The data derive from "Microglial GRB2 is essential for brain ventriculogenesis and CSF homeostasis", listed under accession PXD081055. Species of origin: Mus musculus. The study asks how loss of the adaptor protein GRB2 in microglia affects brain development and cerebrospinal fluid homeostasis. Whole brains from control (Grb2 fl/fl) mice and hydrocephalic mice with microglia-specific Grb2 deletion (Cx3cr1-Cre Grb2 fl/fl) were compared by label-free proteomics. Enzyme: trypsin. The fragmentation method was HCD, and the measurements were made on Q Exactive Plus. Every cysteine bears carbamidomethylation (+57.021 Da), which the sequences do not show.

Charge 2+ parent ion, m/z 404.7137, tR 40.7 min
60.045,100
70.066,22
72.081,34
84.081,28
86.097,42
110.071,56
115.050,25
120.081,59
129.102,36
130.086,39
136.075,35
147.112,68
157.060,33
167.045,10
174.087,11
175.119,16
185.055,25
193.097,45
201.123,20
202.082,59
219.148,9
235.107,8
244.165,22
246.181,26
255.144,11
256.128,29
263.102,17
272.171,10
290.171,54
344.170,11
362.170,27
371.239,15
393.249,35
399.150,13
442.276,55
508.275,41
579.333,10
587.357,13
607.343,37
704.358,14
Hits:
* SNVDFVK	0.99
Modified residues: none; Chemical formula: C36H57N9O12; Monoisotopic mass: 807.4127 Da; Mass error: +0.2 ppm; Backbone bonds with an ion: 5 of 6; Source protein: Heat shock 70 kDa protein 12A (Hspa12a, Q8K0U4); Protein positions: 428-434; Observed mass: 807.413 Da; Order taken from the database: S1-N2
Peaks accounted for: 60.05 a1, 147.11 y1, 202.08 b2, 120.08 immonium F, 508.28 y4, 130.09 y1-17, 607.34 y5, 129.10 y1-18, 393.25 y3, 72.08 immonium V, 84.08 immonium K-17, 362.17 internal-VDF, 246.18 y2, 185.06 b2-17, 263.10 internal-DF, 704.36 y6-17, 399.15 b4-17, 174.09 a2, 235.11 internal-DF-28